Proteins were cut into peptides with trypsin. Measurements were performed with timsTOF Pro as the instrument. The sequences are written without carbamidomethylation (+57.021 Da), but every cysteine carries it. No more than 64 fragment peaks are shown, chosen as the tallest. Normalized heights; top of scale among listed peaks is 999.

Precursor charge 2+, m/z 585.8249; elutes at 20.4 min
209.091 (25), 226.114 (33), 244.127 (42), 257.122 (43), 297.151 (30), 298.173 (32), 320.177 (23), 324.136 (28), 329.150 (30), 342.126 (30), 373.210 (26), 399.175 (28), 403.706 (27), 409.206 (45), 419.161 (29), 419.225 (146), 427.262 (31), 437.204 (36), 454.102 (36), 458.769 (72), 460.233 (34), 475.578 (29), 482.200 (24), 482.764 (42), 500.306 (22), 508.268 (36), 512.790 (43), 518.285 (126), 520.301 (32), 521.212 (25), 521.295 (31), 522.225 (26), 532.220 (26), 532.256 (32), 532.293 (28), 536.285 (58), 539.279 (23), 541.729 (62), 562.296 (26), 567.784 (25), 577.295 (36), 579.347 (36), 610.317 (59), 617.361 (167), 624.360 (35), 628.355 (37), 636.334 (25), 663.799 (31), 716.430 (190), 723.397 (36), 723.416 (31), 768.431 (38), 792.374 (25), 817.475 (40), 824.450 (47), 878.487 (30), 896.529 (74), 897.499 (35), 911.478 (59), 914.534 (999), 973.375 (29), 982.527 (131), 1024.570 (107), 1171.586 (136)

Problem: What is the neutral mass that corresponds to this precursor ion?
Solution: The expression (m/z − 1.00728) × 2 evaluates to 1169.635 Da.

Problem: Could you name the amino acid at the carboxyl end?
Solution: Lysine [K].

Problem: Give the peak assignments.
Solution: 419.225 = y_4, 518.285 = y_5, 617.361 = y_6, 716.430 = y_7, 817.475 = y_8, 914.534 = y_9, 257.122 = b_3, 244.127 = y_2-NH3, 896.529 = y_9-H2O, 897.499 = y_9-NH3, 1024.570 = y_10-H2O, 512.790 = y_10-H2O++, 536.285 = b_6-H2O, 636.334 = b_7-NH3, 298.173 = internal PTV

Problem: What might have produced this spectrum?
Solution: AGQPTVVVTGNK, near certain

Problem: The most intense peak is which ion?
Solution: Ion y_9 is the peak at m/z 914.534: the last 9 residues (PTVVVTGNK), charge 1+.

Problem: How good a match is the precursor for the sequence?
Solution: The theoretical m/z is 585.8275, which gives an error of -4.4 ppm.